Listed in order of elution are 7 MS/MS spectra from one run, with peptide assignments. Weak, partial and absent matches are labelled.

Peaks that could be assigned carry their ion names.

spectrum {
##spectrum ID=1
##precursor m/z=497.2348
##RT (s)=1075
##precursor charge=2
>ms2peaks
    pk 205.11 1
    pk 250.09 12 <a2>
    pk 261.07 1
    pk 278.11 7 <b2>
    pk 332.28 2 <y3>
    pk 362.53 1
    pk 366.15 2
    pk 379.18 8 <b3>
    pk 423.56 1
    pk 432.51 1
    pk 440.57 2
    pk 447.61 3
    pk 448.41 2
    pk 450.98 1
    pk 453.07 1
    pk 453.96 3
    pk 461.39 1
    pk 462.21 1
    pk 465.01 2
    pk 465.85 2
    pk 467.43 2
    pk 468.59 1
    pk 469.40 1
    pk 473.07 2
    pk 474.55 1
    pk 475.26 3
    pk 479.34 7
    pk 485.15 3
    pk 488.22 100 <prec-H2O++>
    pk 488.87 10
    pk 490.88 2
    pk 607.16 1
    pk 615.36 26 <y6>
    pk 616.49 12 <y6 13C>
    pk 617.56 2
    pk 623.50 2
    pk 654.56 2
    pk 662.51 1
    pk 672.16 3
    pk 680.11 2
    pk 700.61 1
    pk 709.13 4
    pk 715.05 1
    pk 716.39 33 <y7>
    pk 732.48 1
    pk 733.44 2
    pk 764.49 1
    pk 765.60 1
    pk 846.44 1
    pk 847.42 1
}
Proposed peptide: (+57.02)-GYTPADANK
Assignment confidence: 65%
Competing matches: something else 35%

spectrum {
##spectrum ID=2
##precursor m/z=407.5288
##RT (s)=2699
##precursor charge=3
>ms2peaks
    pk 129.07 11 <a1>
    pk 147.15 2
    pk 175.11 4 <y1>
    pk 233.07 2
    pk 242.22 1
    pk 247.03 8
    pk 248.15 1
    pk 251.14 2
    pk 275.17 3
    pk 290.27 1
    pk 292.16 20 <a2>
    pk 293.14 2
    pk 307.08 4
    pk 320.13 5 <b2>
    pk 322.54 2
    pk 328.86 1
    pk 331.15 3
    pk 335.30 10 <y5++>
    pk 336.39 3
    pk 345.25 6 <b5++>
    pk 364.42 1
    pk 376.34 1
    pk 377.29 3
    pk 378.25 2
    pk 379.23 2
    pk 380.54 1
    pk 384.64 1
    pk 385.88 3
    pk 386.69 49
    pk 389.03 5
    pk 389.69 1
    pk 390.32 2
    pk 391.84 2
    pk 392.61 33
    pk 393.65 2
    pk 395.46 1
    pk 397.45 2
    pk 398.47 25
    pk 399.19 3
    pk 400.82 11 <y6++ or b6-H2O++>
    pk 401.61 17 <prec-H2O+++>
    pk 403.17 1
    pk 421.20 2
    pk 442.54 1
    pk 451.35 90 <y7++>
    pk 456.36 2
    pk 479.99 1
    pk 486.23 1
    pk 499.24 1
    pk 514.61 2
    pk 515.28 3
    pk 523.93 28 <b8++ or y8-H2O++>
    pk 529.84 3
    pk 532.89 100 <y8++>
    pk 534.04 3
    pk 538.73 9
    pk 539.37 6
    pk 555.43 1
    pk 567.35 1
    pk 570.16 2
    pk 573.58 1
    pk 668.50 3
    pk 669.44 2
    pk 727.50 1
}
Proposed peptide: (+57.02)-VYTMHEIDR
Assignment confidence: 85%
Competing matches: something else 15%

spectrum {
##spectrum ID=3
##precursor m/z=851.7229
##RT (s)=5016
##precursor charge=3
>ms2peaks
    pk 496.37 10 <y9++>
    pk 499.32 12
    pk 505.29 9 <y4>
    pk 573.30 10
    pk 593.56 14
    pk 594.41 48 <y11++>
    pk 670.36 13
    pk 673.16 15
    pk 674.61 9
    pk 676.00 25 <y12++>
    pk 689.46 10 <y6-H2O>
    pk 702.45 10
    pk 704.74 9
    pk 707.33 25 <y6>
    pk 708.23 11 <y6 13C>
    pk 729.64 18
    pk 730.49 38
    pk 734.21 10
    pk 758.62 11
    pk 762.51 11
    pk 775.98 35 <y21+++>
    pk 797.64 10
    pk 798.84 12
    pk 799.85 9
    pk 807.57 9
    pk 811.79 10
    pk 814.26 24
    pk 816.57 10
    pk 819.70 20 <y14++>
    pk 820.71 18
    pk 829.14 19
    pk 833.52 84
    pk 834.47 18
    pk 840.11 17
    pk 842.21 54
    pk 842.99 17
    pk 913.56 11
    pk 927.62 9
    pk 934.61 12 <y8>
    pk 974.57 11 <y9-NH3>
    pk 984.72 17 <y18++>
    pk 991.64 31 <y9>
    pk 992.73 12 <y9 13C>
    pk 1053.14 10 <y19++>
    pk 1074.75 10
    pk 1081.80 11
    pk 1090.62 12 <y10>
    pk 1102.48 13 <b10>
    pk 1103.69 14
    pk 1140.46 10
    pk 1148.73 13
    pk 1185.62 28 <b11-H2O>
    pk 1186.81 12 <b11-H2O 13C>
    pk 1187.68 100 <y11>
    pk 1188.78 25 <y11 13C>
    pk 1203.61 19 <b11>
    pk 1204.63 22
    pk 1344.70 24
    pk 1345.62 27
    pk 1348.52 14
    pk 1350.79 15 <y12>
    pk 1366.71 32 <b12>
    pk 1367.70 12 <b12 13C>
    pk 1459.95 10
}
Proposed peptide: LN(+0.98)GYHGDSAWTYPVGNISDDDKK
Assignment confidence: 90%

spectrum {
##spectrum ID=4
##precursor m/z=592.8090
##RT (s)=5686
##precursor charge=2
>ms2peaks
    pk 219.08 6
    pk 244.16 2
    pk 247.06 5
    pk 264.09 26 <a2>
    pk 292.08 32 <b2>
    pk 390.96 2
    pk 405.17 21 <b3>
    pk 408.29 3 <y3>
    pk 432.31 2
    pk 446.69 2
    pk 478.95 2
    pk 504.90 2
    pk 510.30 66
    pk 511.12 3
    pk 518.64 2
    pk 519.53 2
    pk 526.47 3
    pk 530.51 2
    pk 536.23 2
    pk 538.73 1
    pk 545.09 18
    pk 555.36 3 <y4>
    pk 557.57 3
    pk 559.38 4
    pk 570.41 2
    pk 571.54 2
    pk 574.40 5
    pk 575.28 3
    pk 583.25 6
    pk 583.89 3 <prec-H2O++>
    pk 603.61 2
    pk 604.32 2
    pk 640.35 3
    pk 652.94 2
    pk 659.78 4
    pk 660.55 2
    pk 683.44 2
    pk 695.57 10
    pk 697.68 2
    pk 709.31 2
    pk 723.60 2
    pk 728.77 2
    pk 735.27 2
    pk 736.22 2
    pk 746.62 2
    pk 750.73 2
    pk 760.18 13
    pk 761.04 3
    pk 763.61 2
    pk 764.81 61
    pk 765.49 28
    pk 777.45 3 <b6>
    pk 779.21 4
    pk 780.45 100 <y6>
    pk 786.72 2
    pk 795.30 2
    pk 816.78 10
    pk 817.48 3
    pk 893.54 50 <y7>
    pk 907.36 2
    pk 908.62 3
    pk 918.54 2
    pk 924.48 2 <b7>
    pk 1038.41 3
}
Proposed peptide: (+57.02)-AYLPQFFNK
Assignment confidence: 45%
Competing matches: something else 55%

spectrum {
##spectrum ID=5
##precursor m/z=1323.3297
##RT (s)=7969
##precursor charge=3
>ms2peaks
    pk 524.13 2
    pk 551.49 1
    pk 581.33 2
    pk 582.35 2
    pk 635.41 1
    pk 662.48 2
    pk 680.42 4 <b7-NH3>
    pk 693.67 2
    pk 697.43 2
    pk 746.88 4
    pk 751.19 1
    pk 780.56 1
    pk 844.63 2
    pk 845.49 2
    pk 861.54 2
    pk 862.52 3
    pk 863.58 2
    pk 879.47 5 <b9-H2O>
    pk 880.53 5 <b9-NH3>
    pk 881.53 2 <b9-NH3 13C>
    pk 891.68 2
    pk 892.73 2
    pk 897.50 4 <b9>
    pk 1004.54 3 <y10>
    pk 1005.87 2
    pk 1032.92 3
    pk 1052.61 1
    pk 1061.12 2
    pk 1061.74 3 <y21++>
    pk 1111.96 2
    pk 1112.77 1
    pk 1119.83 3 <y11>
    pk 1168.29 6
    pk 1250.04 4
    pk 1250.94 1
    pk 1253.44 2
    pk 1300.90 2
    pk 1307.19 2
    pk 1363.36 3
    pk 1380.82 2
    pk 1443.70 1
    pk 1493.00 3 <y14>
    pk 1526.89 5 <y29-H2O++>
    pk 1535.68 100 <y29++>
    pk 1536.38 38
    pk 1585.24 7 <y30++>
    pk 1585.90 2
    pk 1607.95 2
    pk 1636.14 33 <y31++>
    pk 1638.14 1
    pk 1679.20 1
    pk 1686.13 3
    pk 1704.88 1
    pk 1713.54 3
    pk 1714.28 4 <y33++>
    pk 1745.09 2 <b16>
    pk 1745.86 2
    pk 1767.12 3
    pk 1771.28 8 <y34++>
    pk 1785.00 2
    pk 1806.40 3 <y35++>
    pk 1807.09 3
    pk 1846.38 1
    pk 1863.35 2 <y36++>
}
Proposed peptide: QNIANGVTVPSC(+57.02)INYITGPSN(+0.98)SADIEMDLVVGVHGPVK via the M+1 peak
Assignment confidence: 65%
Competing matches: QNIANGVTVPSC(+57.02)IN(+0.98)YITGPSNSADIEMDLVVGVHGPVK via the M+1 peak 25%

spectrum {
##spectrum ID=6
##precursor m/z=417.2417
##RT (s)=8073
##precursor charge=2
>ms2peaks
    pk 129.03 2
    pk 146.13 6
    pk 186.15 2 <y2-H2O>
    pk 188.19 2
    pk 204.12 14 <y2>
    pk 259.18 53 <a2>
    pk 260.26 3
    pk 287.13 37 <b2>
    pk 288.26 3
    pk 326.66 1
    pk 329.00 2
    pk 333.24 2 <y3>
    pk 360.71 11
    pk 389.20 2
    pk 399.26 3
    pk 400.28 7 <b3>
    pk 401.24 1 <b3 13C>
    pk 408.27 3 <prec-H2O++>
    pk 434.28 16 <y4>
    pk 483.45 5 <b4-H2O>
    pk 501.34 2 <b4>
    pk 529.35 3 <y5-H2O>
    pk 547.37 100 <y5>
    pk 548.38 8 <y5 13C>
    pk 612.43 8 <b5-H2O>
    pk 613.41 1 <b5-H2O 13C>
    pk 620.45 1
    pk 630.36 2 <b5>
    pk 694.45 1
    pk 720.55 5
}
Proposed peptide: (+26.02)-LFITEGK
Assignment confidence: 65%
Competing matches: something else 35%

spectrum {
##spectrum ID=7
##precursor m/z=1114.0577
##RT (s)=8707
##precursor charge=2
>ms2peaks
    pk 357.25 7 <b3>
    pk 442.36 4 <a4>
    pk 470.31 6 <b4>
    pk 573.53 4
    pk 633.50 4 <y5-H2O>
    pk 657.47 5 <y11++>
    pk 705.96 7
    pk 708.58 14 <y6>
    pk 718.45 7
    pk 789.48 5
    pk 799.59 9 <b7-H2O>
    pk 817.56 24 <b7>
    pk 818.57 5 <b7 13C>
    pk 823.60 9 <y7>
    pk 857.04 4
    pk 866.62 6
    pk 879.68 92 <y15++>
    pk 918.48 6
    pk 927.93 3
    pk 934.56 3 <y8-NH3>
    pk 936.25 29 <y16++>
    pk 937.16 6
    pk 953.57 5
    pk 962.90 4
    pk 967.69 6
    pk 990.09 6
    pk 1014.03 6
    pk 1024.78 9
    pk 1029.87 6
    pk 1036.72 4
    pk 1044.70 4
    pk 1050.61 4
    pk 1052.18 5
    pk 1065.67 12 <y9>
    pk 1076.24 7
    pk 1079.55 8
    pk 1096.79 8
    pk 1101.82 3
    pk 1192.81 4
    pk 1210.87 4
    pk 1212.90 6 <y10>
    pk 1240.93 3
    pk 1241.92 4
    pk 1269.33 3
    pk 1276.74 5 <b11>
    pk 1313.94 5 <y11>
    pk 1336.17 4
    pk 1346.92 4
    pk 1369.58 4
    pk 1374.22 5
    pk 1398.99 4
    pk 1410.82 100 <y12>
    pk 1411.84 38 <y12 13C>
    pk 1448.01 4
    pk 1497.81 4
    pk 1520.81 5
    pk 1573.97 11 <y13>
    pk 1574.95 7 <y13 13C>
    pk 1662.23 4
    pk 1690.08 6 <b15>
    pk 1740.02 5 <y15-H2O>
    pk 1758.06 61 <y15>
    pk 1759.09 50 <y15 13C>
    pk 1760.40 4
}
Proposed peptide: LGWLPSYPTFNQN(+0.98)GIDLYK
Assignment confidence: 98%

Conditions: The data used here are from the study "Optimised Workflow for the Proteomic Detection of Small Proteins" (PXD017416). Biological source: Bacillus subtilis subsp. subtilis str. 168. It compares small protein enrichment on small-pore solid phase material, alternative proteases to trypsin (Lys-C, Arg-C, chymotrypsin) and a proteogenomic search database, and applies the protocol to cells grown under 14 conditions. Conditions of this sample: strain: 168 trp+; material: cells; extract: trypsin digest; method: LTQ Orbitrap Elite, CID. Digestion: trypsin. The fragments were produced by CID. MS2 resolution: low (0.5 m/z tolerance).